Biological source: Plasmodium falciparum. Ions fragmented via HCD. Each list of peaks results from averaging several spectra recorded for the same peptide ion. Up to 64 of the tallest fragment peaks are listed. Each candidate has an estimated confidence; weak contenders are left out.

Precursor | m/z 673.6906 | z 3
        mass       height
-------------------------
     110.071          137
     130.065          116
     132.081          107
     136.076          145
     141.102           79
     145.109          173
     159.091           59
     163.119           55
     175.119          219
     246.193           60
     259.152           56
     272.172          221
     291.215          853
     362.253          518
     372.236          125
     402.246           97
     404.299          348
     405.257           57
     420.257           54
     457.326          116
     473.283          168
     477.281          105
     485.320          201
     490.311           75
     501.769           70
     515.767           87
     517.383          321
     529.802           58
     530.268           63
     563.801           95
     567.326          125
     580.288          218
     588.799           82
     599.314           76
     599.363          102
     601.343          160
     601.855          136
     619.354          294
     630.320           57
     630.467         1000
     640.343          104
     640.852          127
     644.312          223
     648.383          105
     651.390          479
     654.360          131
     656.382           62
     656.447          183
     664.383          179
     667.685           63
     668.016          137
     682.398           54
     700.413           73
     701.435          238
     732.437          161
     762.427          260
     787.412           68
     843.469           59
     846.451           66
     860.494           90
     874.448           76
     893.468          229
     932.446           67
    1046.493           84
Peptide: [iTRAQ4plex]-LNLYNMHEQIEQAK[iTRAQ4plex] (secure)
Formula: C83[13C]6H143N23[15N]2O26S | Share of listed intensity explained: 45% | Cleavages seen: 12 of 13 | Residues the ladder does not order: L1-N2
Labelled peaks: y1 (291.215), y2 (362.253), y4 (619.354), b5 (762.427), b6 (893.468), b9^2 (644.312), b8^2 (580.288), b3 (485.320), intact tag (145.109), y3-NH3 (473.283), y5 (732.437), y4-H2O (601.343), imm. Y (136.076), imm. H (110.071), precursor-NH3^3 (668.016), b2 (372.236), a3 (457.326), b4 (648.383), y8^2 (563.801), y6 (860.494), b7^2 (515.767), y3 (490.311), precursor-H2O^3 (667.685), y6-NH3 (843.469)